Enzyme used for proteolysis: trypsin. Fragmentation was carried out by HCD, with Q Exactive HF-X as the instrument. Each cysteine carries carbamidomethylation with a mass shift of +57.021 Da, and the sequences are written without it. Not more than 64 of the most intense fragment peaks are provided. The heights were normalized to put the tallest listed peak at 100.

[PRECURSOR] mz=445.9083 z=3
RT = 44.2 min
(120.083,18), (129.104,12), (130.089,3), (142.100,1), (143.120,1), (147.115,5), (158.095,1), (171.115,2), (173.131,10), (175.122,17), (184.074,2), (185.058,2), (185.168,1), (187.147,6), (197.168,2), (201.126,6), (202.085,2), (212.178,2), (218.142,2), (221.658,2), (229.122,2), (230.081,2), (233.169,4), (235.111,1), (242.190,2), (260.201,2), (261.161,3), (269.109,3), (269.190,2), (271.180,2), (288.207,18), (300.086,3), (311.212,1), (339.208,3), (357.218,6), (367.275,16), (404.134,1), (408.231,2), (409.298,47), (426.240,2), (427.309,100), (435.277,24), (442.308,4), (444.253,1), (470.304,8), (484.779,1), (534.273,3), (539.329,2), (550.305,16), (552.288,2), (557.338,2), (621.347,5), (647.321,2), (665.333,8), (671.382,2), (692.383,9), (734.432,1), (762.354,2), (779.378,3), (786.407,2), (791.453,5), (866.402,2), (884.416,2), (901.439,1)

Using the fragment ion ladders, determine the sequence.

Precursor (3+) at m/z 445.9083: neutral mass 1334.703 Da.

We read the y series from the C-terminus, starting from water plus a proton (19.018):
y1 175.122: +156.104 = R
y2 288.207: +113.085 = L/I
y3 435.277: +147.070 = F
y4 550.305: +115.028 = D
y5 665.333: +115.028 = D
y6 779.378: +114.045 = N
From the end of the y ladder to the whole peptide (MH+): 556.33 = a gap, left open

In the b series, reading runs from the N-terminus and begins at a proton (1.007):
b2 242.190: +241.183 = perhaps K + L/I (order unknown)
b3 357.218: +115.028 = D
b4 470.304: +113.086 = L/I
b5 557.338: +87.034 = S
b6 671.382: +114.044 = N
b7 786.407: +115.025 = D
b8 901.439: +115.032 = D
Subtract the last b ion from the whole peptide (MH+, less water): 416.26 = a gap, left open

Combined: [241.183 Da]DLSNDDFLR. These steps give only the mass of each gap. L = Leu or Ile.

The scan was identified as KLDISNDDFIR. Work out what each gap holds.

241.183 = KL (calculated 241.179)
Peptide mass: 1334.683 Da (calculated).

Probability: 99%
Peaks accounted for:
  120.083 imm F
  158.095 y1-NH3
  175.122 y1
  218.142 y3(2+)
  242.190 b2
  271.180 y2-NH3
  288.207 y2
  339.208 b3-H2O
  357.218 b3
  435.277 y3
  442.308 a4
  470.304 b4
  539.329 b5-H2O
  550.305 y4
  557.338 b5
  647.321 y5-H2O
  665.333 y5
  671.382 b6
  762.354 y6-NH3
  779.378 y6
  786.407 b7
  884.416 b8-NH3
  901.439 b8